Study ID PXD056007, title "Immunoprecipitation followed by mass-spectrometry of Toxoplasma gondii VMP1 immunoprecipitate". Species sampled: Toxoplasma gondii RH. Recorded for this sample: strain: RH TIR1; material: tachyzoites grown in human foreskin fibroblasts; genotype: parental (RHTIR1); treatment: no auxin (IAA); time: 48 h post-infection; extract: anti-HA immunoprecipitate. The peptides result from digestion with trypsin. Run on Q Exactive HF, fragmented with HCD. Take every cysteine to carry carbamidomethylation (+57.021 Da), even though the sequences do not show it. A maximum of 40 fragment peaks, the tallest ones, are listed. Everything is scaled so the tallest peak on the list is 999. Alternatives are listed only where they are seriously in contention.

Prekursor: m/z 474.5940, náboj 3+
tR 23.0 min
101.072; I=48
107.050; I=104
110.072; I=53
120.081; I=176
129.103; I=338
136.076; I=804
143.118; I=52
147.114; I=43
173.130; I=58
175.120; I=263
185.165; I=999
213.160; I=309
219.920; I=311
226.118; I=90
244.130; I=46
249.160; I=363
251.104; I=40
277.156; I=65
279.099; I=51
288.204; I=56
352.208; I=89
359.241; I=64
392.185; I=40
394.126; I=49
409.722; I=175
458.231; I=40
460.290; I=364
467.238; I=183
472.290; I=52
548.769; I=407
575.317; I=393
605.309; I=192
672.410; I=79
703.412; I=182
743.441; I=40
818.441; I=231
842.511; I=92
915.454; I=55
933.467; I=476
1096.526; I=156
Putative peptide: LVLYDDKDTALR
How sure: 99%
Molecular formula: C63H104N16O21; Calculated mass: 1420.7562 Da; Precursor mass error: +2.8 ppm; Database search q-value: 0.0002
Fragment ions: {"136.076": "Imm-Y", "175.120": "y1", "185.165": "a2", "213.160": "b2", "244.130": "int. DK", "249.160": "int. LY-CO", "251.104": "int. YD-CO", "277.156": "int. LY", "279.099": "int. YD", "288.204": "y2", "352.208": "y6++", "359.241": "y3", "392.185": "int. LYD", "394.126": "int. YDD", "409.722": "y7++", "458.231": "y8-H2O++", "460.290": "y4", "467.238": "y8++", "548.769": "y9++", "575.317": "y5", "605.309": "y10++", "703.412": "y6", "818.441": "y7", "915.454": "y8-H2O", "933.467": "y8", "1096.526": "y9"}